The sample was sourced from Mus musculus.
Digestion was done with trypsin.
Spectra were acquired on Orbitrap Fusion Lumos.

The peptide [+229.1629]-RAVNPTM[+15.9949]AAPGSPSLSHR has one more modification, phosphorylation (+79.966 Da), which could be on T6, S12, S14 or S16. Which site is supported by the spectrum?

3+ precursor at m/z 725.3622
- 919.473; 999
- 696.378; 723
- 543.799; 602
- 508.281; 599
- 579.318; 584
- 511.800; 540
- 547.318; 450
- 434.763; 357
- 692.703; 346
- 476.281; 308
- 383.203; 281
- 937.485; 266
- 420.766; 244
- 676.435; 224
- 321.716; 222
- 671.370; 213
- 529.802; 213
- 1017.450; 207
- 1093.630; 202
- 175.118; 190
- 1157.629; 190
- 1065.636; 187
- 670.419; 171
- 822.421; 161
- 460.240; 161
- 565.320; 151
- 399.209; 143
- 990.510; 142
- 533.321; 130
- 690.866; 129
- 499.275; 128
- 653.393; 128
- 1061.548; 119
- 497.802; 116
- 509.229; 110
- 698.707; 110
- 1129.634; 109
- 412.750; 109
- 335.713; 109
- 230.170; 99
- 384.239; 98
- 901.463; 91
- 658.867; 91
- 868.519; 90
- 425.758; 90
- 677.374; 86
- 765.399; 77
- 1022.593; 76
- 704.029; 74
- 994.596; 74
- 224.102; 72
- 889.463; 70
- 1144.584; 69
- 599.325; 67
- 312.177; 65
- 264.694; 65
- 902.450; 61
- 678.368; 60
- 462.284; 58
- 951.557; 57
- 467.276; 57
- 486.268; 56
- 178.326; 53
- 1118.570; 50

The assignment to S12 agrees with y5 at 599.325 and y6 at 696.378, while the assignment to S14 does not. Judged by y3 at 399.209, y5 at 599.325 and y6 at 696.378, the fit is to S12 and not to S16. Evidence: b7(2+) at 508.281, b8(2+) at 543.799 and b9(2+) at 579.318. Fits S12. Does not fit T6. S12 carries the modification: [+229.1629]-RAVNPTM[+15.9949]AAPGS[+79.9663]PSLSHR.

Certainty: 99%
Annotation: y9-H3PO4 = 919.473, y6 = 696.378, b8(2+) = 543.799, b7(2+) = 508.281, b9(2+) = 579.318, b6(2+) = 434.763, p-H3PO4(3+) = 692.703, y7-H3PO4(2+) = 383.203, y9 = 1017.450, b9-CH4SO = 1093.630, y1 = 175.118, b9 = 1157.629, b4 = 670.419, y8-H3PO4 = 822.421, y9-H3PO4(2+) = 460.240, y3 = 399.209, y10-H3PO4 = 990.510, b12-H3PO4(2+) = 690.866, b7-H2O(2+) = 499.275, b4-NH3 = 653.393, y11-H3PO4 = 1061.548, y9(2+) = 509.229, a9 = 1129.634, b4(2+) = 335.713, whole tag = 230.170, b5(2+) = 384.239, b6 = 868.519, b6-H2O(2+) = 425.758, y7-H3PO4 = 765.399, b8-CH4SO = 1022.593, p-CH4SO(3+) = 704.029, y5 = 599.325, y2 = 312.177, y6-H2O = 678.368, b7-CH4SO = 951.557